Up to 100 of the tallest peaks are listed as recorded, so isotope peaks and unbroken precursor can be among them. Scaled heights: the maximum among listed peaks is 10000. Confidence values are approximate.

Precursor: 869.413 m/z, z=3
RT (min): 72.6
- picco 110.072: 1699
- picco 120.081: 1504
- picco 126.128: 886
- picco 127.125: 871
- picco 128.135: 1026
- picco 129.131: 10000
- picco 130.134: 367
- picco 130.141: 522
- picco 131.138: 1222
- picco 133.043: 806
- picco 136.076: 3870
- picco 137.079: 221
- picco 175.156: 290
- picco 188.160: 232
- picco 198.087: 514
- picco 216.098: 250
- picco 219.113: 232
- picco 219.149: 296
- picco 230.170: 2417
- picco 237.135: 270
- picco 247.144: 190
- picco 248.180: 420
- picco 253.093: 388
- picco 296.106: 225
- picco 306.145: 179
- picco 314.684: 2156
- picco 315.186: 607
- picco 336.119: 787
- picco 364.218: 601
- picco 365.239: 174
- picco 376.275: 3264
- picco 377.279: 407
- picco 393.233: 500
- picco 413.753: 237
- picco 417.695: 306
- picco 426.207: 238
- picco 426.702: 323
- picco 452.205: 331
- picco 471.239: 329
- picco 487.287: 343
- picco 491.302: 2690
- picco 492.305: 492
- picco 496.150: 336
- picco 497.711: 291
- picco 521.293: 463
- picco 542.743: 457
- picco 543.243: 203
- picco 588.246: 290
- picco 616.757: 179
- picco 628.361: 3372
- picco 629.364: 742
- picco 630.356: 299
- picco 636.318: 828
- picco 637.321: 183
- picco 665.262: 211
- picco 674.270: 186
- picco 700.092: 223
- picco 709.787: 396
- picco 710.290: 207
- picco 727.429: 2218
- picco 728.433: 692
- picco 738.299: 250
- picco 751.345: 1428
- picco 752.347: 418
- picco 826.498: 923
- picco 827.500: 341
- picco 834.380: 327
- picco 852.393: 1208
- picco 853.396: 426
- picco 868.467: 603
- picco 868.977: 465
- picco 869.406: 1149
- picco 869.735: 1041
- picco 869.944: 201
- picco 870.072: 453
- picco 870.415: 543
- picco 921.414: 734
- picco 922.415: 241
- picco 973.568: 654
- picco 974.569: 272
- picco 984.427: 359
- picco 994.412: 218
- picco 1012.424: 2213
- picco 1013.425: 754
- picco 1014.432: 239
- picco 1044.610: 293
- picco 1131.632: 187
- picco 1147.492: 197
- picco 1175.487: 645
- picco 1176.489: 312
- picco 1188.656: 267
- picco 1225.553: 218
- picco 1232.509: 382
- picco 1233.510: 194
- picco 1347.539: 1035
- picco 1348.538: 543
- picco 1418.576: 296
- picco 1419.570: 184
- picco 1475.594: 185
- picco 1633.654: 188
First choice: [TMT6plex]-YQDDTC[Carbamidomethyl]YGDAGSAFVVHDK[TMT6plex]
Conf.: 99%
PTMs: a TMT 6/10/11-plex tag on the N-terminus, carbamidomethylation on C6 and a TMT 6/10/11-plex tag on K19
Chemical formula: C108[13C]8H170N26[15N]2O38S
Monoisotopic mass: 2605.2161 Da
Explained intensity: 85%
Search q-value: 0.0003
Species: Bos taurus
Precursor neutral mass: 2605.217 Da
Stretches of unproven order: none
Assigned peaks:
- 110.072: imm H
- 120.081: imm F
- 126.128: reporter ion
- 127.125: reporter ion
- 128.135: reporter ion
- 129.131: reporter ion
- 130.134: reporter ion
- 130.141: reporter ion
- 131.138: reporter ion
- 133.043: imm C(cam)
- 136.076: imm Y
- 137.079: imm Y iso1
- 198.087: internal AGS-H2O
- 216.098: internal AGS
- 219.113: internal AF
- 219.149: internal FV-CO
- 230.170: intact tag
- 237.135: internal VH
- 247.144: internal FV
- 253.093: internal HD
- 306.145: internal SAF
- 314.684: y3++
- 315.186: y3++ iso1
- 336.119: internal YGD
- 364.218: y4++
- 365.239: a1
- 376.275: y1
- 377.279: y1 iso1
- 393.233: b1
- 413.753: y5++
- 487.287: y6++
- 491.302: y2
- 492.305: y2 iso1
- 496.150: internal C[Carbamidomethyl]YGD
- 521.293: b2
- 628.361: y3
- 629.364: y3 iso1
- 630.356: y10++
- 636.318: b3
- 637.321: b3 iso1
- 727.429: y4
- 728.433: y4 iso1
- 751.345: b4
- 752.347: b4 iso1
- 826.498: y5
- 827.500: y5 iso1
- 834.380: b5-H2O
- 852.393: b5
- 853.396: b5 iso1
- 973.568: y6
- 974.569: y6 iso1
- 984.427: a6
- 994.412: b6-H2O
- 1012.424: b6
- 1013.425: b6 iso1
- 1014.432: b6 iso2
- 1044.610: y7
- 1131.632: y8
- 1147.492: a7
- 1175.487: b7
- 1176.489: b7 iso1
- 1188.656: y9
- 1232.509: b8
- 1233.510: b8 iso1
- 1347.539: b9
- 1348.538: b9 iso1
- 1418.576: b10
- 1419.570: b10 iso1
- 1475.594: b11
- 1633.654: b13

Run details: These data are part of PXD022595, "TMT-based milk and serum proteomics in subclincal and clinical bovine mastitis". Material from Bos taurus was analysed. For digestion, trypsin was used. Acquisition was done on Q Exactive.